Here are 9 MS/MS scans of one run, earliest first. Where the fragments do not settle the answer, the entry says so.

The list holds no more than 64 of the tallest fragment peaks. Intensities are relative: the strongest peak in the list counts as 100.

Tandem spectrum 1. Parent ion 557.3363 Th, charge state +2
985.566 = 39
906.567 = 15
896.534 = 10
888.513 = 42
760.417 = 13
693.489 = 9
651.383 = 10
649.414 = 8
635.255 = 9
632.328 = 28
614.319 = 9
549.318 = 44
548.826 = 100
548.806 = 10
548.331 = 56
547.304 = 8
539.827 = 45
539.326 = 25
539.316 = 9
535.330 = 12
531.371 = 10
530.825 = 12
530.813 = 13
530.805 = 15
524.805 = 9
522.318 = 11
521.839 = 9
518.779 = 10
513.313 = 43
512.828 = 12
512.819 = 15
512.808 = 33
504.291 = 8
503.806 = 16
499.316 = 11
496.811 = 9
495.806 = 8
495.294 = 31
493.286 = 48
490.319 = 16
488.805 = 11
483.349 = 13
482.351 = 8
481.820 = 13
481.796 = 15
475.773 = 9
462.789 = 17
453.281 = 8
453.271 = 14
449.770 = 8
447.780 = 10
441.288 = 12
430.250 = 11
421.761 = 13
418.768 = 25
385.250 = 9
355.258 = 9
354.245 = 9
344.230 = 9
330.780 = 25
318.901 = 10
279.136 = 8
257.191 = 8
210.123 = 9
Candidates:
1) KPKKPLGSSTA [0.98]
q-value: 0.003
From protein: Microtubule-associated protein RP/EB family member 1 (Mapre1, Q61166)
Peak assignments:
| m/z | ion |
|---|---|
| 548.826 | precursor-NH3²⁺ |
| 548.331 | precursor-H2O²⁺ |
| 493.286 | y10²⁺ |
| 888.513 | y9 |
| 985.566 | y10 |
| 512.808 | b10²⁺ |
| 632.328 | y7 |
| 418.768 | b8²⁺ |
| 503.806 | b10-H2O²⁺ |
| 760.417 | y8 |
| 354.245 | b3 |
| 614.319 | y7-H2O |
| 482.351 | b4 |
| 453.281 | b9-H2O²⁺ |
| 504.291 | b10-NH3²⁺ |

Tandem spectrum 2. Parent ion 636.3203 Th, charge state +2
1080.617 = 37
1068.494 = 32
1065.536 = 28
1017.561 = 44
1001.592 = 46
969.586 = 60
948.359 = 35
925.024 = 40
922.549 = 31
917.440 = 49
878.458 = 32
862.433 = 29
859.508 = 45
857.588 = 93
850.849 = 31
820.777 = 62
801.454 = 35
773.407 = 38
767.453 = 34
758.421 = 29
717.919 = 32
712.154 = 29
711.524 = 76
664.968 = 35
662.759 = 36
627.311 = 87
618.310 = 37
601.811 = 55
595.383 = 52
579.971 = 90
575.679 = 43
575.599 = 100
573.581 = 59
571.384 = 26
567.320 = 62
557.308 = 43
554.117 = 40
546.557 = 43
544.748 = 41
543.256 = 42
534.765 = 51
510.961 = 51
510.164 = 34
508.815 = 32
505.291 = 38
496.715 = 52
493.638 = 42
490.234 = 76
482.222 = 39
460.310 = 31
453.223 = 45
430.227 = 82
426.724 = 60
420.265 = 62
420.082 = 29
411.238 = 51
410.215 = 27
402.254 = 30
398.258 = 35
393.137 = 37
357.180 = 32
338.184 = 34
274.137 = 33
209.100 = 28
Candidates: no confident match

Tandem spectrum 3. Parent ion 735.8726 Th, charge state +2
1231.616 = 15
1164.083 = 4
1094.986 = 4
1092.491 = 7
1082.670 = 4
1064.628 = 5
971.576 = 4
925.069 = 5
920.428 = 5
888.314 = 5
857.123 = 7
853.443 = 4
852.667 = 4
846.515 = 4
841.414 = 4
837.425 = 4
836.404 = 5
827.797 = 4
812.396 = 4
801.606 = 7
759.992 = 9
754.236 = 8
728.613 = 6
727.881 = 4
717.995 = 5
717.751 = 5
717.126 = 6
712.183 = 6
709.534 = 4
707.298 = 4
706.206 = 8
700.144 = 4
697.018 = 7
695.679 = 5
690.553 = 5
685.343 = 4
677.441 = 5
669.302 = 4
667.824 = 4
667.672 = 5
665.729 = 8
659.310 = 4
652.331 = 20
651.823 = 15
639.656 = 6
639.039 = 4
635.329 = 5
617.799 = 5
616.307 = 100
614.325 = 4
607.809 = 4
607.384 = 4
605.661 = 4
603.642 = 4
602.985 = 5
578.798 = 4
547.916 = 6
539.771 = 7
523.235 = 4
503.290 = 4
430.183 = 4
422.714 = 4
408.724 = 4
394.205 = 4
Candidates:
1) APAPGPGSGSTGPRVY [0.30]
Peak assignments:
| m/z | ion |
|---|---|
| 616.307 | y13²⁺ |
| 652.331 | y14²⁺ 13C |
| 651.823 | y14²⁺ |
| 1231.616 | y13 |
| 394.205 | b5 |

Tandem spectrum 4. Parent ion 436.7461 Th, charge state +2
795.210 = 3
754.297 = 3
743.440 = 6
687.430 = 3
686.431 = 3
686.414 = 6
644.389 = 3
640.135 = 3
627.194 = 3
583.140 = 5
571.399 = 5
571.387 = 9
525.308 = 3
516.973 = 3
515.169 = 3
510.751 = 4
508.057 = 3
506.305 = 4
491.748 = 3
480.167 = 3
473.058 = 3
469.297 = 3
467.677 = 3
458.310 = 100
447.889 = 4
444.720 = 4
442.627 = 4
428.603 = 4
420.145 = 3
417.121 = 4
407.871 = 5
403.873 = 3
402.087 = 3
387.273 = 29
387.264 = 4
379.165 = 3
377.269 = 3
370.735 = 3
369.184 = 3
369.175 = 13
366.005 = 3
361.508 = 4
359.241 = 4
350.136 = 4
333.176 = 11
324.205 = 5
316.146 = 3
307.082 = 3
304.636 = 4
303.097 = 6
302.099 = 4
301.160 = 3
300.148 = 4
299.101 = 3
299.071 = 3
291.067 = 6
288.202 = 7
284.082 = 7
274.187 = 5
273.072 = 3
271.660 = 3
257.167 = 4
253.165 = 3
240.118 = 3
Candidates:
1) EGDIAIRV [0.98]
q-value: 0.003
From protein: Acyl-coenzyme A synthetase ACSM2, mitochondrial (Acsm2, Q8K0L3)
Peak assignments:
| m/z | ion |
|---|---|
| 458.310 | y4 |
| 387.273 | y3 |
| 571.387 | y5 |
| 284.082 | b3-H2O |
| 743.440 | y7 |
| 686.414 | y6 |
| 274.187 | y2 |
| 302.099 | b3 |

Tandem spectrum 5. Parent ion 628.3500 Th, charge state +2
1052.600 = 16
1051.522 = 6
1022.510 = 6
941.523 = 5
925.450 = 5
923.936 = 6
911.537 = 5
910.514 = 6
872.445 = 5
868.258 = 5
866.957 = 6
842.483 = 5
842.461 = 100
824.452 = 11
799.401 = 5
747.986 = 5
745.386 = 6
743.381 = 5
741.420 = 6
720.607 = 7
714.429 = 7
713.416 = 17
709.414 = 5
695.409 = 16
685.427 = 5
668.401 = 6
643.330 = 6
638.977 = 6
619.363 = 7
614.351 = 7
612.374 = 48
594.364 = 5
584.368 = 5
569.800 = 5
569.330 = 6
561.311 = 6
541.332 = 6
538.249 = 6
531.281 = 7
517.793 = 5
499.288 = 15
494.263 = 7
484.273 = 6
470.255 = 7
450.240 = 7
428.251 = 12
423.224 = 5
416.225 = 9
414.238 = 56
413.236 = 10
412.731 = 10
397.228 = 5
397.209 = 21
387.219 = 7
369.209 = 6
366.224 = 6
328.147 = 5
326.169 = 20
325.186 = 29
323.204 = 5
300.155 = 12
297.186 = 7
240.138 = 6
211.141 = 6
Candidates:
1) AKVEALTEPLNA [0.98]
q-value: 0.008
From protein: CKLF-like MARVEL transmembrane domain-containing protein 6 (Cmtm6, Q9CZ69)
Peak assignments:
| m/z | ion |
|---|---|
| 842.461 | b8 |
| 414.238 | y4 |
| 612.374 | b6 |
| 325.186 | internal PLN |
| 397.209 | y4-NH3 |
| 713.416 | b7 |
| 695.409 | b7-H2O |
| 1052.600 | b10 |
| 499.288 | b5 |
| 428.251 | b4 |
| 300.155 | y3-NH3 |
| 824.452 | b8-H2O |
| 413.236 | b8-H2O²⁺ 13C |
| 412.731 | b8-H2O²⁺ |
| 470.255 | b9²⁺ |
| 594.364 | b6-H2O |
| 685.427 | a7 |
| 517.793 | b10-H2O²⁺ |

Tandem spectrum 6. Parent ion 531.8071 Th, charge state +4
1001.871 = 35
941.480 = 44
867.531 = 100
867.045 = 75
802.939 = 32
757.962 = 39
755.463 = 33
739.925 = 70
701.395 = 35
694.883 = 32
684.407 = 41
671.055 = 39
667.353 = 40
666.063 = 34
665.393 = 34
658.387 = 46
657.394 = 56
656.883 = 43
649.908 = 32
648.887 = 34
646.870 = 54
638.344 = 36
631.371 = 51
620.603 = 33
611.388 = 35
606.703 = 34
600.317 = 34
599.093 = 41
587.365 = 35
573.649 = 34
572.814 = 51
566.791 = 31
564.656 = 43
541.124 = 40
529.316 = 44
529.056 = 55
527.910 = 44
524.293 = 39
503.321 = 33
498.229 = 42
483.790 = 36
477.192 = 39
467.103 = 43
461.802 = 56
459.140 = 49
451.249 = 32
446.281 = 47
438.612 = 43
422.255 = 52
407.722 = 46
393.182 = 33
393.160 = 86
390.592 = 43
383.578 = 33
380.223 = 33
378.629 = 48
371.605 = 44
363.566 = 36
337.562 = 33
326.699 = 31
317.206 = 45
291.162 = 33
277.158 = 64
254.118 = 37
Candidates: not identified

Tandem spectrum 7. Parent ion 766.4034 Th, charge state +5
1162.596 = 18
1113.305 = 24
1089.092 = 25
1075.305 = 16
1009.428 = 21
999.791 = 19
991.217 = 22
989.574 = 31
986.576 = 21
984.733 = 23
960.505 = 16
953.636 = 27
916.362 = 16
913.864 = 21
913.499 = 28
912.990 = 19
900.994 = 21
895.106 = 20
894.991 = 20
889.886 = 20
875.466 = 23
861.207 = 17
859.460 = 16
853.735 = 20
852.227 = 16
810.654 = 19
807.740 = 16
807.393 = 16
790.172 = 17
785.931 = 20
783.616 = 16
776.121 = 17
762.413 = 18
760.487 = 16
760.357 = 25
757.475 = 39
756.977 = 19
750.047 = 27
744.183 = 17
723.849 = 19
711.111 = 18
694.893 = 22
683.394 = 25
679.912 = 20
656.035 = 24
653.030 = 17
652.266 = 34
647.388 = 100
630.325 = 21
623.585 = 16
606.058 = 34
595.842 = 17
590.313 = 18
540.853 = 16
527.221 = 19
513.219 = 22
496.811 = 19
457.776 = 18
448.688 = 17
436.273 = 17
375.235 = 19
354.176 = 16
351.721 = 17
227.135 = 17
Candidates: unidentified

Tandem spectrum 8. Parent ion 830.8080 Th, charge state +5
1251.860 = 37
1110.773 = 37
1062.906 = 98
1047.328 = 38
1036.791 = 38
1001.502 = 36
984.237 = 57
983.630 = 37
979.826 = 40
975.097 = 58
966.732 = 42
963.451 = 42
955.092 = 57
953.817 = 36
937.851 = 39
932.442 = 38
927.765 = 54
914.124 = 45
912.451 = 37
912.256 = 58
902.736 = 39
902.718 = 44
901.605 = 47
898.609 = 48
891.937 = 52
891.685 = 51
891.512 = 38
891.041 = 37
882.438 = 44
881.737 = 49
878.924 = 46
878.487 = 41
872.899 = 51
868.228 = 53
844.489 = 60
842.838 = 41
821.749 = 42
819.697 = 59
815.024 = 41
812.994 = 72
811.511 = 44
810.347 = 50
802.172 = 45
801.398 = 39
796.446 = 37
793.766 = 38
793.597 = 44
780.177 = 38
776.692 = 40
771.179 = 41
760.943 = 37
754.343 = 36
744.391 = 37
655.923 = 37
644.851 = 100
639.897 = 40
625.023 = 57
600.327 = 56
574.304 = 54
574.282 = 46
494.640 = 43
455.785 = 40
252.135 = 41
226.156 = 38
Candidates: no reliable match

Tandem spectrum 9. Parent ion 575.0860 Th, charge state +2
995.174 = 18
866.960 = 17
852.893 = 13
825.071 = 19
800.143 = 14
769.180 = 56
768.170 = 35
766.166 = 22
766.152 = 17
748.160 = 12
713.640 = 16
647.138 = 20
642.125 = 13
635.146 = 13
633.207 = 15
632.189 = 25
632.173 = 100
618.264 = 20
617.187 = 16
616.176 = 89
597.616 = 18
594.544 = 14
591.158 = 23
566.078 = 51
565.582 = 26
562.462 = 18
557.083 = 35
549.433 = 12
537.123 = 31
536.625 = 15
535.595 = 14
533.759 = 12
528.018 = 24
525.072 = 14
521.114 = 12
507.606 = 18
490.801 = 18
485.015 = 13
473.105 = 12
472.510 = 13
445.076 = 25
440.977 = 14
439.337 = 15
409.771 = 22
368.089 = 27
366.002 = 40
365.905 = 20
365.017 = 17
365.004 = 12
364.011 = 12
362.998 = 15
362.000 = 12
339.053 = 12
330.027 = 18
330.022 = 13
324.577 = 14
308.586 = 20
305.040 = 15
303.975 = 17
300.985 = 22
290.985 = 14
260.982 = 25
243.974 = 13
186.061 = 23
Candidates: unassigned

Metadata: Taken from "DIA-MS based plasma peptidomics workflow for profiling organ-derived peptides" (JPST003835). The sample under study is from Mus musculus. Conditions of this sample: material: kidney; extract: endogenous peptide extract. Protease digestion: not performed. Which instrument? timsTOF HT.